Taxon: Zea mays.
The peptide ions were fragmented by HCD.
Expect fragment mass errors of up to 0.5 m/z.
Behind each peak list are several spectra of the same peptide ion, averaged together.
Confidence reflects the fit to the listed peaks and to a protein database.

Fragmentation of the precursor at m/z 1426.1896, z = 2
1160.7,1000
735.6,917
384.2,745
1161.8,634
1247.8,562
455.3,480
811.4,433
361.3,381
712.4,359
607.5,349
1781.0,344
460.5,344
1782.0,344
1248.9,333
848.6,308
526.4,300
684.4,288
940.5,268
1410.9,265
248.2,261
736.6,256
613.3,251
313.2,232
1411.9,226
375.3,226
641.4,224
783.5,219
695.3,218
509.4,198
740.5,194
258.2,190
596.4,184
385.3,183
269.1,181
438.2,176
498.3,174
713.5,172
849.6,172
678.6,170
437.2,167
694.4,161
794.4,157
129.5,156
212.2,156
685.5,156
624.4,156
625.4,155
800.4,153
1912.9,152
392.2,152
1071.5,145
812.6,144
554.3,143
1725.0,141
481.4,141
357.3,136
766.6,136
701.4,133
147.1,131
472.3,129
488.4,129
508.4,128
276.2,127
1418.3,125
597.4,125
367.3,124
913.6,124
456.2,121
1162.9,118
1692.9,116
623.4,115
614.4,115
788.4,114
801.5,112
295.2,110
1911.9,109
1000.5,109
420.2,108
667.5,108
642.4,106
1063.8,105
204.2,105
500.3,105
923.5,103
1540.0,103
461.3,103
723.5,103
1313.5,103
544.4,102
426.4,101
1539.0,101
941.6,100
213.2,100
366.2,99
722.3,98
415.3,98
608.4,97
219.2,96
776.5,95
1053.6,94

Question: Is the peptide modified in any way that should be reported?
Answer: No, none to report.

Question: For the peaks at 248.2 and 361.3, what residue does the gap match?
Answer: The match is leucine or isoleucine (L/I): gap 113.1, residue mass 113.1.

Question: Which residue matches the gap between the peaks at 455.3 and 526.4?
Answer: Measured gap 71.1 versus residue mass 71.0: a match to alanine (A).

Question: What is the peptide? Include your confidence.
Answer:
1. APNGDAWVEMGGQQYSPSQIGAFVLTK	very high

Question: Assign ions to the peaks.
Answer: y1+ = 147.1; y2+ = 248.2; y3+ = 361.3; b5-H2O+ = 437.2; b5-NH3+ = 438.2; b5+ = 455.3; b5+ iso1 = 456.2; y4+ = 460.5; y4+ iso1 = 461.3; a6+ = 498.3; b6-H2O+ = 508.4; b6+ = 526.4; y5+ = 607.5; y5+ iso1 = 608.4; y6+ = 678.6; a7+ = 684.4; b7-H2O+ = 694.4; b7-NH3+ = 695.3; b7+ = 712.4; b7+ iso1 = 713.5; y7+ = 735.6; y7+ iso1 = 736.6; a8+ = 783.5; b8-NH3+ = 794.4; b8+ = 811.4; b8+ iso1 = 812.6; y8+ = 848.6; y8+ iso1 = 849.6; b9-NH3+ = 923.5; b9+ = 940.5; b9+ iso1 = 941.6; b10-H2O+ = 1053.6; b10+ = 1071.5; y11+ = 1160.7; y11+ iso1 = 1161.8; y12+ = 1247.8; y12+ iso1 = 1248.9; b13+ = 1313.5; y13+ = 1410.9; y13+ iso1 = 1411.9; y14+ = 1539.0; y14+ iso1 = 1540.0; y17+ = 1781.0; y17+ iso1 = 1782.0; y18+ = 1911.9; y18+ iso1 = 1912.9

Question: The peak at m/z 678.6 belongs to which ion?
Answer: m/z 678.6 represents y6+, namely the last 6 residues (AFVLTK), charge 1+.